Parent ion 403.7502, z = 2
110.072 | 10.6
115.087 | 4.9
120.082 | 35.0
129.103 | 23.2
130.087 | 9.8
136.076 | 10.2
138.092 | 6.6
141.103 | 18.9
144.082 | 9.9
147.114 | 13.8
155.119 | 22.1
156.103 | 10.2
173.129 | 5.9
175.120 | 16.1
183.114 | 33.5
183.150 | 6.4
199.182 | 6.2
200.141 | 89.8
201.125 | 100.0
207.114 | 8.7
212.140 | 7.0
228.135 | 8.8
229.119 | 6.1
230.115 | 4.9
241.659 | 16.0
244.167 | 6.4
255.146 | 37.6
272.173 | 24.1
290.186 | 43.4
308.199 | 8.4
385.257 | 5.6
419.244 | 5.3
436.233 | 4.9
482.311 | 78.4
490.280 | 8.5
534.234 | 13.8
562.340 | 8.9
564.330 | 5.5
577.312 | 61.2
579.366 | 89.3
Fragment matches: 175.12 is y1, 272.17 is y2, 385.26 is y3, 482.31 is y4, 241.66 is y4²⁺, 579.37 is y5, 290.19 is y5²⁺, 228.14 is b2, 255.15 is y2-NH3, 562.34 is y5-NH3, 200.14 is a2, 308.20 is int LPP
Hits: {"NLPPLPR": "very high, 99%"}
Theoretical neutral mass: 805.4810 Da | Precursor error: +6.0 ppm | Cleavages seen: 5 of 6 | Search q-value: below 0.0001 | From protein: Small ribosomal subunit protein mS37 (CAALFM_C503290CA, A0A1D8PNP0) | Protein positions: 12-18 | Taxon: Candida albicans | Observed mass: 805.486 Da

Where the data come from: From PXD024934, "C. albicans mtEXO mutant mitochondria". Source organism: Candida albicans. Sample conditions: material: isolated mitochondria; extract: FASP trypsin digest. Proteins were subjected to digestion with trypsin. Data were collected with HCD fragmentation on LTQ Orbitrap Elite.